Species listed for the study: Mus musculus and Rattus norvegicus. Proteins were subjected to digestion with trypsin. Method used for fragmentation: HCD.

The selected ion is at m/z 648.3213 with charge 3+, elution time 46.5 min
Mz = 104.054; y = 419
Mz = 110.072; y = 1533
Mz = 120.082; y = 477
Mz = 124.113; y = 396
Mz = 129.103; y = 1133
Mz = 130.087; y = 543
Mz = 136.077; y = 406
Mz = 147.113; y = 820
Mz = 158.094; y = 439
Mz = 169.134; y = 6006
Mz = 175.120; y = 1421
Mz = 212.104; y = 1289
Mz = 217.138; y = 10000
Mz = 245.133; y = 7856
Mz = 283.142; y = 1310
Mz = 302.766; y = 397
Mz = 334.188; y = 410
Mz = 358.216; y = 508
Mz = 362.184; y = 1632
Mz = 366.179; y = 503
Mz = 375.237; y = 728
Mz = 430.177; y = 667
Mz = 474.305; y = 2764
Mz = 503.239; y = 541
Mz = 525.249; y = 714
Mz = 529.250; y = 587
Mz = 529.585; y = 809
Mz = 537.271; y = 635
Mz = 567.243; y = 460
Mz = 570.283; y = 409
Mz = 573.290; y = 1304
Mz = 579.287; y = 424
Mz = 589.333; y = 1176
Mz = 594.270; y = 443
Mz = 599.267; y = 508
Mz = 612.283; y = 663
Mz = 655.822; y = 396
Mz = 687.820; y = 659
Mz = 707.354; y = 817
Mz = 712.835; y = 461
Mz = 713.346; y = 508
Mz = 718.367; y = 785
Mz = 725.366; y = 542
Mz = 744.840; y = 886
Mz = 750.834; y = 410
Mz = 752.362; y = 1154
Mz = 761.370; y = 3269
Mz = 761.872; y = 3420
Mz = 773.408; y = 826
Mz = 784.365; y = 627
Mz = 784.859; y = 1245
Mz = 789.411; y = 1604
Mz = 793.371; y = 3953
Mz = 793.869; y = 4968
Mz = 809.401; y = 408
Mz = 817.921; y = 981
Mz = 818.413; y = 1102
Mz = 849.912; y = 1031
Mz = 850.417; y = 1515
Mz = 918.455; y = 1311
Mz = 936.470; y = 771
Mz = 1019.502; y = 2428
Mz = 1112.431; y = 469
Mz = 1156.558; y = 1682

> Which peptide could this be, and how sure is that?
IMLPNAM(+15.99)HTEAEDVSLR - 99%

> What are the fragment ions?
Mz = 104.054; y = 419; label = immonium M
Mz = 110.072; y = 1533; label = immonium H
Mz = 120.082; y = 477; label = ?
Mz = 124.113; y = 396; label = ?
Mz = 129.103; y = 1133; label = ?
Mz = 130.087; y = 543; label = ?
Mz = 136.077; y = 406; label = ?
Mz = 147.113; y = 820; label = ?
Mz = 158.094; y = 439; label = y1-NH3
Mz = 169.134; y = 6006; label = ?
Mz = 175.120; y = 1421; label = y1
Mz = 212.104; y = 1289; label = PN internal
Mz = 217.138; y = 10000; label = a2
Mz = 245.133; y = 7856; label = b2
Mz = 283.142; y = 1310; label = PNA internal
Mz = 302.766; y = 397; label = ?
Mz = 334.188; y = 410; label = ?
Mz = 358.216; y = 508; label = b3
Mz = 362.184; y = 1632; label = ?
Mz = 366.179; y = 503; label = ?
Mz = 375.237; y = 728; label = y3
Mz = 430.177; y = 667; label = PNAM(+15.99) internal
Mz = 474.305; y = 2764; label = y4
Mz = 503.239; y = 541; label = ?
Mz = 525.249; y = 714; label = ?
Mz = 529.250; y = 587; label = y14 3+
Mz = 529.585; y = 809; label = y14 3+ iso1
Mz = 537.271; y = 635; label = ?
Mz = 567.243; y = 460; label = ?
Mz = 570.283; y = 409; label = ?
Mz = 573.290; y = 1304; label = ?
Mz = 579.287; y = 424; label = ?
Mz = 589.333; y = 1176; label = y5
Mz = 594.270; y = 443; label = ?
Mz = 599.267; y = 508; label = ?
Mz = 612.283; y = 663; label = ?
Mz = 655.822; y = 396; label = y12-CH4SO 2+
Mz = 687.820; y = 659; label = y12 2+
Mz = 707.354; y = 817; label = ?
Mz = 712.835; y = 461; label = ?
Mz = 713.346; y = 508; label = ?
Mz = 718.367; y = 785; label = y6
Mz = 725.366; y = 542; label = ?
Mz = 744.840; y = 886; label = y13 2+
Mz = 750.834; y = 410; label = ?
Mz = 752.362; y = 1154; label = ?
Mz = 761.370; y = 3269; label = y14-CH4SO 2+
Mz = 761.872; y = 3420; label = y14-CH4SO 2+ iso1
Mz = 773.408; y = 826; label = ?
Mz = 784.365; y = 627; label = y14-H2O 2+
Mz = 784.859; y = 1245; label = b14 2+
Mz = 789.411; y = 1604; label = y7
Mz = 793.371; y = 3953; label = y14 2+
Mz = 793.869; y = 4968; label = y14 2+ iso1
Mz = 809.401; y = 408; label = ?
Mz = 817.921; y = 981; label = ?
Mz = 818.413; y = 1102; label = ?
Mz = 849.912; y = 1031; label = y15 2+
Mz = 850.417; y = 1515; label = y15 2+ iso1
Mz = 918.455; y = 1311; label = y8
Mz = 936.470; y = 771; label = ?
Mz = 1019.502; y = 2428; label = y9
Mz = 1112.431; y = 469; label = ?
Mz = 1156.558; y = 1682; label = y10